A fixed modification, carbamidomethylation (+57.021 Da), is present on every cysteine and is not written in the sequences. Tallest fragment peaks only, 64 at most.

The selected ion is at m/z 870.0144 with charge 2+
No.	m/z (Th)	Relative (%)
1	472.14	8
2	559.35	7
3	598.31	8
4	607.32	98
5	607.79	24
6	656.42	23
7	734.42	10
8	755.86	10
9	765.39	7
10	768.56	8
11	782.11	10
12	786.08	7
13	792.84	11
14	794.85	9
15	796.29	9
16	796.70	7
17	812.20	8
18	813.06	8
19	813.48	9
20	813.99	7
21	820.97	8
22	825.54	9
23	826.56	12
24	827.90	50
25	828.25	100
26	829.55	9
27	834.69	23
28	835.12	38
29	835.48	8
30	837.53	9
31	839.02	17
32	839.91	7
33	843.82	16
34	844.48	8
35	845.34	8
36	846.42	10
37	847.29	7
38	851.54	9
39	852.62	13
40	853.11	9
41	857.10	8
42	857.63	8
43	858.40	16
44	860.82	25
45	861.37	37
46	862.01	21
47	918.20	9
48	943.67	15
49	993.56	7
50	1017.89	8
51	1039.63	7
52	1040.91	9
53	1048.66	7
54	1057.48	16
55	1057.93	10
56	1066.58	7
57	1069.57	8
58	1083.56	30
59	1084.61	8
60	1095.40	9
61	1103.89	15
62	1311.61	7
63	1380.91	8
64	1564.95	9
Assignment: IVVVDRNSSLPSLIAR, high, 99%
Modified residues: none
Molecular formula: C76H135N23O23
Theoretical neutral mass: 1738.0101 Da
Error: +2.4 ppm
Share of listed intensity explained: 31%
Cleavages seen: 8 of 15
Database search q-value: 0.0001
Order not shown by the fragments: V2-D5, S8-L10, S12-L13, I14-A15
Assignments:
mz,ion
607.32,y11^2
861.37,prec-H2O^2
1083.56,b10
656.42,y6
1057.48,y10
943.67,y9
796.29,b7
1564.95,b15
813.48,y15^2
768.56,a7
1380.91,b13
1084.61,b10 isotope
1311.61,y12-NH3
1039.63,y10-H2O
1066.58,b10-NH3
559.35,y5

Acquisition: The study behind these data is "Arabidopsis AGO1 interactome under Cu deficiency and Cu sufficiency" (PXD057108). The sample analysed here came from Arabidopsis thaliana. The study searches for proteins interacting with ARGONAUTE 1 (AGO1) in Arabidopsis seedlings grown under copper deficiency or copper sufficiency. Twin-Strep-tagged AGO1 complexes from independent transgenic lines were affinity purified and identified by tandem MS, with a TST-GFP line as a control for nonspecific binding. Seedlings grown 12 days on Cu-sufficient or Cu-deficient plates; TST-AGO1 complexes purified on Strep-Tactin XT; short SDS-PAGE, in-gel trypsin digestion, C18 desalting; nanoLC C18 60 min gradient, Orbitrap Fusion positive DDA Top50 with CID ion-trap MS/MS. Sample details: strain: Col-0; material: seedlings; time: 12 days growth; extract: Strep-Tactin affinity purification of TST-AGO1 complexes. Enzymatic digestion was performed using trypsin. The mass spectrometer used was Orbitrap Fusion, with CID as the fragmentation method. Fragment m/z values are accurate only to about 0.5.